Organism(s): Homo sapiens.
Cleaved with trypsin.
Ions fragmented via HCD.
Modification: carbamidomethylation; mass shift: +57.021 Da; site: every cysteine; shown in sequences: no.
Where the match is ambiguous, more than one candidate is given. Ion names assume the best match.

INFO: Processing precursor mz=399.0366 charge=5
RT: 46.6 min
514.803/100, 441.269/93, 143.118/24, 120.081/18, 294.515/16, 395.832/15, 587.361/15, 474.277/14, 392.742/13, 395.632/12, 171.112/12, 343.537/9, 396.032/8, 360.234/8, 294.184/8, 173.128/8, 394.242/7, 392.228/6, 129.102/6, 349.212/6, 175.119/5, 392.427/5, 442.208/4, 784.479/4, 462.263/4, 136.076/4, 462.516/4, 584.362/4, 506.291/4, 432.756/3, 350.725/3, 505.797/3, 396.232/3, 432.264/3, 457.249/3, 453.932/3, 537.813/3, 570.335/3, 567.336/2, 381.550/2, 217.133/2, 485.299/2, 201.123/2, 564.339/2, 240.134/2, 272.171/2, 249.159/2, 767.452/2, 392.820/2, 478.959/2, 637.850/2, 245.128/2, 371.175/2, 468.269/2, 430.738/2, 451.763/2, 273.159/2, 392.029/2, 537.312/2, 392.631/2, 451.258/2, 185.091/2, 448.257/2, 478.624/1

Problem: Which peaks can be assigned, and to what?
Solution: 120.08 [b2-H2O²⁺] | 136.08 [imm. Y] | 175.12 [y1] | 240.13 [b2-NH3] | 272.17 [b7³⁺] | 294.18 [y5²⁺] | 350.73 [y6²⁺] | 360.23 [y3] | 371.18 [b3-NH3] | 394.24 [y7²⁺] | 395.63 [precursor-NH3⁵⁺] | 395.83 [precursor-NH3⁵⁺ iso1] | 396.03 [precursor-NH3⁵⁺ iso2] | 396.23 [precursor-NH3⁵⁺ iso3] | 442.21 [b4-NH3] | 457.25 [y4-NH3] | 474.28 [y4] | 478.62 [y12³⁺] | 478.96 [y12³⁺ iso1] | 537.31 [b9-NH3²⁺] | 570.34 [y5-NH3] | 587.36 [y5] | 637.85 [b11-NH3²⁺]

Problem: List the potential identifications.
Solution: KQMAVKKYLNSILNGKR
Est. probability: 99%

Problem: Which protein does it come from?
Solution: VIP peptides (VIP, P01282), residues 139 to 155.

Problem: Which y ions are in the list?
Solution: y1, y3, y4, y5, y6, y7 and y12.

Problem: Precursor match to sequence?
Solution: The calculated value is m/z 399.0375, and the resulting error is -2.2 ppm.